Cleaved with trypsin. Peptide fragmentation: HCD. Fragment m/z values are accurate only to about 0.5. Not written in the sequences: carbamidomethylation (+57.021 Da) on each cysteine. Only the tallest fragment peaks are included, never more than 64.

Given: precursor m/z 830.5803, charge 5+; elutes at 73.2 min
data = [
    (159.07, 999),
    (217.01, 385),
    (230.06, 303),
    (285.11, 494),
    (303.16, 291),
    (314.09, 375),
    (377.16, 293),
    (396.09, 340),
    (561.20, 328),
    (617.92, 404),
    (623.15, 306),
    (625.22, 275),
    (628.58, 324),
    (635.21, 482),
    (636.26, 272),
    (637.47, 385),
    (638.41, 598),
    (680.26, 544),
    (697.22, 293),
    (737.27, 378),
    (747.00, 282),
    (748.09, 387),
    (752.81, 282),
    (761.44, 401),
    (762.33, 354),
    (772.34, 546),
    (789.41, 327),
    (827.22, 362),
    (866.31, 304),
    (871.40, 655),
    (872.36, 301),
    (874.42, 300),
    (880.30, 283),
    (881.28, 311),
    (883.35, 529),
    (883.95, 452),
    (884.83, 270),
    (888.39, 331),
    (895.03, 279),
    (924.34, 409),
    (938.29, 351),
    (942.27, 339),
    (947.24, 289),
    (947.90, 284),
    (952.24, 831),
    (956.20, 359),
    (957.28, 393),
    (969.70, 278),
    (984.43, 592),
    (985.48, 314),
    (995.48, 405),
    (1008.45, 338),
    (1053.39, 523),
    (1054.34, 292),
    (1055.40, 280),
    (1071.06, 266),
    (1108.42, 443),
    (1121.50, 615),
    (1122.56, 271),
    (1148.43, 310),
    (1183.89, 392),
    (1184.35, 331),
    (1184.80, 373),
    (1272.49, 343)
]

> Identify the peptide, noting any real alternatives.
QFHFHWGSTDDCGSEHLVDGAPFSAELHLVHWNSTK (firm, 99%)

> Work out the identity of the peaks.
159.07	Imm-W
617.92	y10++
635.21	y5
680.26	b5-NH3 or b11++
697.22	b5
752.81	b19+++
761.44	y13++
772.34	y6
827.22	p-H2O^5
871.40	y7
872.36	y7 13C
883.35	b6
947.90	y17++
969.70	y26+++
984.43	y8
985.48	y8 13C
1071.06	b18++
1121.50	y9
1122.56	y9 13C
1272.49	b33+++

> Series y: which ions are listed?
y5, y6, y7, y8, y9, y10, y13, y17 and y26.

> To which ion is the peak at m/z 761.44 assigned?
mz=761.44; ion=y13++; description=the last 13 residues (SAELHLVHWNSTK), charge 2+

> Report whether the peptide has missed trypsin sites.
No.